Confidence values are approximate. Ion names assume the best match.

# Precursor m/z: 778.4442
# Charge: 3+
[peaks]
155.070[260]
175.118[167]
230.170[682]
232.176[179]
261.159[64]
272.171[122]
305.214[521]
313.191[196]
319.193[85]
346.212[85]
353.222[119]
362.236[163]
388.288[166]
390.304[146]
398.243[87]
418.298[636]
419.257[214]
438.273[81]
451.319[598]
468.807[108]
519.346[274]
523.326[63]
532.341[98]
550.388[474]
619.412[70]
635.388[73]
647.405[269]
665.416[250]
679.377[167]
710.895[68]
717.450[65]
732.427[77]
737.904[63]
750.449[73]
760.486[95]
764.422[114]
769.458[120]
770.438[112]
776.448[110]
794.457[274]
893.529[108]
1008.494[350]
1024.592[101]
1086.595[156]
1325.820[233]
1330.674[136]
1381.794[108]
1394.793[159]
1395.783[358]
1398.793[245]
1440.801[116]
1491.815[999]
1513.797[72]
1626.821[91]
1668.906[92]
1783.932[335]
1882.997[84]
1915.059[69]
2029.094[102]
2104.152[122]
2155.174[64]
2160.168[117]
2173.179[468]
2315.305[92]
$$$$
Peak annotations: 451.319 [y1 +K[TMTpro]], 550.388 [y2 +V], 665.416 [y3 +D], 794.457 [y4 +E], 893.529 [y5 +V], 1325.820 [y6 +K[TMTpro]], 1915.059 [y11], 362.236 [b1 +[TMTpro]-G], 419.257 [b2 +G], 764.422 [b5 +PFT], 1008.494 [b7 +ED], 1440.801 [b8 +K[TMTpro]], 770.438 [b9^2+ +V], 1668.906 [b10 +E], 1783.932 [b11 +D], 1882.997 [b12 +V], 647.405 [y3-H2O], 776.448 [y4-H2O], 305.214 [whole tag]
Best candidate: [TMTpro]-GGPFTEDK[TMTpro]VEDVK[TMTpro]
Conf.: 99%
Mods: a TMTpro tag on the N-terminus, a TMTpro tag on K8 and a TMTpro tag on K13 | Calculated monoisotopic mass: 2332.3096 Da | Mass error: +0.5 ppm | Bond coverage: 9 of 12 | From protein: Solute carrier family 15 member 4 (Slc15a4, Q91W98) | Position in protein: 305-317 | Protein's organism: Mus musculus | Residues the ladder does not order: P3-T5, E6-D7

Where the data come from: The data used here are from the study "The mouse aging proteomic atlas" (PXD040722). Sample origin: Mus musculus. Recorded for this sample: strain: C57BL/6J; genotype: wild type; mixed in run: ages 6, 15, 24 and 30 months. The protease here was trypsin. Spectrometer: Orbitrap Fusion Lumos.